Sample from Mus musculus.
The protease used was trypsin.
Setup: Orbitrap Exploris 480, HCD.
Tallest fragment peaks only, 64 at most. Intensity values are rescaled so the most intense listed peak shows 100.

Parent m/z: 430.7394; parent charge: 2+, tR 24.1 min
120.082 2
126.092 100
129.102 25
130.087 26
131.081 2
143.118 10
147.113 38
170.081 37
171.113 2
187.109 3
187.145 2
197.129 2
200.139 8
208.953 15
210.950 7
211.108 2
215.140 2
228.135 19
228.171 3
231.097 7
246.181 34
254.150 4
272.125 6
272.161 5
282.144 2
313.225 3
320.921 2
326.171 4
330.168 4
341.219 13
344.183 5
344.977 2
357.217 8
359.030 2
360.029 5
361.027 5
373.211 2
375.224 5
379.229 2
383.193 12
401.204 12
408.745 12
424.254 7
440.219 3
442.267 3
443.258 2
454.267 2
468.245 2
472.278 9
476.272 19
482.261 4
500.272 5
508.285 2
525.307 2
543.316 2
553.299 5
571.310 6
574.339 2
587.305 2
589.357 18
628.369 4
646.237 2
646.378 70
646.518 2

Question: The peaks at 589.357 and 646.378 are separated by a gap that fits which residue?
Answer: The separation is 57.021, consistent with glycine (G) at residue mass 57.021.

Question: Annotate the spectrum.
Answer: y6 646.38, y1 147.11, y2 246.18, y1-NH3 130.09, y1-H2O 129.10, y4 476.27, y5 589.36, int(GLTE) 401.20, a3 357.22, b2 272.13, int(GLT) 272.16, int(LTE) 344.18, y3 375.22, int(GLT-H2O) 254.15, y6-H2O 628.37, int(LTE-H2O) 326.17, int(TEV) 330.17, y2-H2O 228.17, a1 187.11, b4-H2O 468.25

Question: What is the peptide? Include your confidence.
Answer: K(mal)GLTEVK
Confidence: near certain, 99%

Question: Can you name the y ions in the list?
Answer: y1, y2, y3, y4, y5 and y6.